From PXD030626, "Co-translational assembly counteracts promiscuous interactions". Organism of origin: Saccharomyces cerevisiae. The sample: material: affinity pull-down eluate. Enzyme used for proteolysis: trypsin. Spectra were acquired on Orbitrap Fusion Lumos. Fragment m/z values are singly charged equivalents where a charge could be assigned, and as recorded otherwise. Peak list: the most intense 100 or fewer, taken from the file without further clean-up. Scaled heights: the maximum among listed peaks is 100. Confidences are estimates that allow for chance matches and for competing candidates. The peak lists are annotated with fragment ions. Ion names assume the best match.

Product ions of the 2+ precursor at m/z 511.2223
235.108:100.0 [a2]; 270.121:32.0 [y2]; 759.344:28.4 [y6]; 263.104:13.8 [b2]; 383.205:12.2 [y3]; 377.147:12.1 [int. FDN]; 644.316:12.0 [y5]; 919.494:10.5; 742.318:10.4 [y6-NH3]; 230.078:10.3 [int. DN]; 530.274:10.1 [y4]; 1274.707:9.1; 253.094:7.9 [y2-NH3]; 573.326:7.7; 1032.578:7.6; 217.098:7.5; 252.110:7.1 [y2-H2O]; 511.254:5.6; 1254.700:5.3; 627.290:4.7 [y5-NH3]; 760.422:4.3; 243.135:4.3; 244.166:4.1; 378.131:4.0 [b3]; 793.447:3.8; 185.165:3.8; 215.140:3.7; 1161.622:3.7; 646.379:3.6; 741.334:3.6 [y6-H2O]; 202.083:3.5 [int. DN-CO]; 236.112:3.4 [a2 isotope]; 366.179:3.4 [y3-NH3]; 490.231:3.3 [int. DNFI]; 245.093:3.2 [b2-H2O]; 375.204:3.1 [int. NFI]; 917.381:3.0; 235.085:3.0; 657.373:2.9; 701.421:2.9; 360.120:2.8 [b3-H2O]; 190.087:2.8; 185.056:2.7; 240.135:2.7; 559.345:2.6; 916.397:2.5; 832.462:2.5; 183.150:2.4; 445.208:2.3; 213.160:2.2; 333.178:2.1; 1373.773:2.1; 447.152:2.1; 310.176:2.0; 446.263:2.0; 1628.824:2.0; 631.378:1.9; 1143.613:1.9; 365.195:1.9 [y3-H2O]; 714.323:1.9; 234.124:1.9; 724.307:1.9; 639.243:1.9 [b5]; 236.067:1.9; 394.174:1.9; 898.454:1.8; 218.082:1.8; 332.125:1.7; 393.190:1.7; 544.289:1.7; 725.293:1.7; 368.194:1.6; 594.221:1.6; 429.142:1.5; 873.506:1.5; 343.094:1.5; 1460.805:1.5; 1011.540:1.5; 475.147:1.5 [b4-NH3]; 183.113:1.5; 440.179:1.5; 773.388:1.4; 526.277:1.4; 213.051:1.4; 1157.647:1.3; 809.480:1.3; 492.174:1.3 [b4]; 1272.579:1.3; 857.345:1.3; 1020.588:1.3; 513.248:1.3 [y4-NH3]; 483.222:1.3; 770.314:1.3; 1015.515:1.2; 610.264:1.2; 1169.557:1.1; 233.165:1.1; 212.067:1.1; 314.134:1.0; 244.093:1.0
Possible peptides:
  DFDNFINH | 0.99
Formula: C46H60N12O15
Calculated mass: 1020.4301 Da
Intensity explained: 61%
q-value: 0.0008
From protein: Nucleoporin NIC96 (NIC96, P34077)
Position in protein: 135-142
Observed mass: 1020.430 Da
Residues whose order the peaks leave open: D1-F2, N7-H8